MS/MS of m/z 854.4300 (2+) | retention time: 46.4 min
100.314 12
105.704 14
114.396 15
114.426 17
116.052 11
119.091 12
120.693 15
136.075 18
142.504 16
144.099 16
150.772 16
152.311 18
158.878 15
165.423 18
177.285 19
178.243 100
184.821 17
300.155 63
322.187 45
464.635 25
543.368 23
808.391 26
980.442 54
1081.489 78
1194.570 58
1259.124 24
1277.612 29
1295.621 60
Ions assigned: 322.187: y2 +FR | 808.391: y7 | 980.442: y9 +GD | 1081.489: y10 +T | 1194.570: y11 +L | 1295.621: y12 +T | 300.155: b3 +IGE | 1277.612: y12-H2O
Leading candidate: IGELTLTGDINGSDFR
How sure: 90%
Modified residues: none
Error: -1.2 ppm
Backbone bonds with an ion: 7 of 15

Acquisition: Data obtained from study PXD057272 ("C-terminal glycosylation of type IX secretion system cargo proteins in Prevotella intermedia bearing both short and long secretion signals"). This one is from Prevotella intermedia ATCC 25611 = DSM 20706. The sample: strain: ATCC 25611; medium: brain-heart infusion and tryptic soy broth with hemin, vitamin K and cysteine; time: 24 h growth. The protease here was trypsin. Instrument: Orbitrap Fusion Lumos, HCD.